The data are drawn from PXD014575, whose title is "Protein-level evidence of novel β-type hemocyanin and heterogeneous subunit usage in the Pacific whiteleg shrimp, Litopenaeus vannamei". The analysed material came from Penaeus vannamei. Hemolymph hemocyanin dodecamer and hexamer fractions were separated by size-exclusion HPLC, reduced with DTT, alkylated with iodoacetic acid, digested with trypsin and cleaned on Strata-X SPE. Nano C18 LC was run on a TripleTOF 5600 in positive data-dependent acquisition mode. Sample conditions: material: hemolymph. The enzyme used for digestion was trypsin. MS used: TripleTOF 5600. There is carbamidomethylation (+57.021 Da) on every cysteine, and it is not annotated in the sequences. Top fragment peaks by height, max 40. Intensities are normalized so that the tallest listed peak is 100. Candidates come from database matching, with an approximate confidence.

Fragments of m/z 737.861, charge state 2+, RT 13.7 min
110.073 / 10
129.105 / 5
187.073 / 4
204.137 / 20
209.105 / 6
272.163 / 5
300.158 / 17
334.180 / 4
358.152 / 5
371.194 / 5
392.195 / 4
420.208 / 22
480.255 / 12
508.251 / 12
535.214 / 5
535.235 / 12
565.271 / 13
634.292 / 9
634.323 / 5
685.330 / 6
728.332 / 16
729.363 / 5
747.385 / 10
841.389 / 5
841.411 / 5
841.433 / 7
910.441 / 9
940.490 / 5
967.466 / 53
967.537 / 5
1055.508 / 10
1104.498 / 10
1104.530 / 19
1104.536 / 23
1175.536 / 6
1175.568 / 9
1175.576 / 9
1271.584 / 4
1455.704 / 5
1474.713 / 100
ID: DAIAHGYIVDSEGK
Assignment confidence: 99%
PTMs: none
Calculated monoisotopic mass: 1473.7100 Da
Bonds covered: 10 of 13
Precursor neutral mass: 1473.707 Da
Stretches of unproven order: D1-A2, S11-E12, G13-K14
Labelled peaks:
1474.713 prec
967.466 y9
420.208 y4
204.137 y2
1104.530 y10
300.158 b3
728.332 b7
565.271 b6
508.251 b5
535.235 y5
480.255 a5
747.385 y7
1055.508 b10
110.073 imm. H
910.441 y8
1175.568 y11
634.292 y6
209.105 internal AH
358.152 internal HGY
841.411 b8
371.194 b4
729.363 prec-NH3²⁺
940.490 b9
272.163 a3
187.073 b2
1271.584 b12